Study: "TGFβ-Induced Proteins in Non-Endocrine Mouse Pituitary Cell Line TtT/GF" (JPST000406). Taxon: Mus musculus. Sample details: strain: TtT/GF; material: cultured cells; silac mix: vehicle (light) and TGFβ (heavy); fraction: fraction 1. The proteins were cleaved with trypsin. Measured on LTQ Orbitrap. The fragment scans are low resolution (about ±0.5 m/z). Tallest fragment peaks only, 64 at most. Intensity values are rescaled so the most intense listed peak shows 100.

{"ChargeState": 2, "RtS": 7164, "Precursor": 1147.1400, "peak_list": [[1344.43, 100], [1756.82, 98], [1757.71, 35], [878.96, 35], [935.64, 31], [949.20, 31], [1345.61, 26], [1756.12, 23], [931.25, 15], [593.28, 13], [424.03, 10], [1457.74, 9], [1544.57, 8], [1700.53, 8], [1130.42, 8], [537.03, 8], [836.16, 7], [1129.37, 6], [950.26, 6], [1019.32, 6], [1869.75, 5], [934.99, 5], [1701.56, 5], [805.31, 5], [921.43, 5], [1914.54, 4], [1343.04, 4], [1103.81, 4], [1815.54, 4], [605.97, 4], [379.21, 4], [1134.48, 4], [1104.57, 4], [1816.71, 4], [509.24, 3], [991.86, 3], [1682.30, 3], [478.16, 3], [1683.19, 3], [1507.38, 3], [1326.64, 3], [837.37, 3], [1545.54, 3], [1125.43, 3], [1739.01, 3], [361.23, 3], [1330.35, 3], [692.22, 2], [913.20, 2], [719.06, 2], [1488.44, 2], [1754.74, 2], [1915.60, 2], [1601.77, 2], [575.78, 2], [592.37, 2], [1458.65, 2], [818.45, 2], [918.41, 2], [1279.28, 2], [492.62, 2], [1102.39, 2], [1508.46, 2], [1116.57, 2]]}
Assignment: YFILPDSLPLDTLLVDVEPK(+6.02)
Confidence: almost certain
Chemical formula: C103[13C]6H171N21O32; Error: +2.4 ppm; Bonds covered: 14 of 19; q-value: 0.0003; Residues whose order the peaks leave open: Y1-F2, P5-D6, P9-L10, E18-K20
Assigned peaks: y12 = 1344.43, y16 = 1756.82, y16 M+1 = 1757.71, y16(2+) = 878.96, y17(2+) = 935.64, b8 = 949.20, y12 M+1 = 1345.61, b8-H2O = 931.25, y5 = 593.28, b3 = 424.03, y13 = 1457.74, y14 = 1544.57, b15 = 1700.53, b4 = 537.03, b7 = 836.16, b8 M+1 = 950.26, y9 = 1019.32, y17 = 1869.75, b15 M+1 = 1701.56, y7 = 805.31, a8 = 921.43, b16 = 1815.54, a5 = 605.97, y3 = 379.21, y10 = 1134.48, b16 M+1 = 1816.71, a4 = 509.24, y18(2+) = 991.86, y4 = 478.16, y12-H2O = 1326.64, y14 M+1 = 1545.54, y6 = 692.22, b13 = 1488.44, b14 = 1601.77, y13 M+1 = 1458.65, y8 = 918.41